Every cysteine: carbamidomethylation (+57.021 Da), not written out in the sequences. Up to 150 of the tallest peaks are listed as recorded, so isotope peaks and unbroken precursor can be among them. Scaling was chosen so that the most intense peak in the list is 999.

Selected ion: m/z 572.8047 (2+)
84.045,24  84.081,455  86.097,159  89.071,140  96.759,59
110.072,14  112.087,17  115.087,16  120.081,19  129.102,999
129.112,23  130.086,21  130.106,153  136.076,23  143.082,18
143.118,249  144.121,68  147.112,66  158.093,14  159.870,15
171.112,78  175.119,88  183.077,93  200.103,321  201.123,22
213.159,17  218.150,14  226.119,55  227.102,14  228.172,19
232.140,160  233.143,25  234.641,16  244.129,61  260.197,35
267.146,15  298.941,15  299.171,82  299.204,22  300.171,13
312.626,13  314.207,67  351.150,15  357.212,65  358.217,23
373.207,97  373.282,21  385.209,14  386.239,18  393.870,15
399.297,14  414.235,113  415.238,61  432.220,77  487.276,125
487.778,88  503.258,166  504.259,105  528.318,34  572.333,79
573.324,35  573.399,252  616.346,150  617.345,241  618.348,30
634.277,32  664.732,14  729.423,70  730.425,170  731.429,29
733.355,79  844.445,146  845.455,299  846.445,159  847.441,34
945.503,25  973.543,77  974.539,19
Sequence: AQVIVCTPEK, probability 0.99
Chemical formula: C49H85N13O16S
Monoisotopic mass: 1143.5958 Da
Bond coverage: 5 of 9
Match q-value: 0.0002
Order not fixed by the main ion series: A1-Q2, V5-T7, P8-E9
Annotated peaks: 84.045 = immonium E-H2O, 84.081 = immonium K-NH3, 86.097 = immonium L/I, 129.102 = y1-H2O, 130.086 = y1-NH3, 130.106 = y1-H2O iso1, 147.112 = y1, 183.077 = b2-NH3, 200.103 = b2, 299.171 = b3, 300.171 = b3 iso1, 373.207 = y3, 733.355 = y6, 846.445 = y7, 847.441 = y7 iso1, 945.503 = y8
Probable co-eluting peptide: AVKDIIAAEGR [z=2] - 171.112 = b2, 175.119 = y1, 232.140 = y2, 299.204 = b3, 414.235 = b4, 432.220 = y4, 503.258 = y5, 729.423 = y7, 844.445 = y8

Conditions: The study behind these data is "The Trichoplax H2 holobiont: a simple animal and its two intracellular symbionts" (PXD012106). The biological material was derived from Trichoplax sp. H2. Sample conditions: material: whole animals. For digestion, trypsin was used. Spectra were recorded on Q Exactive using HCD fragmentation.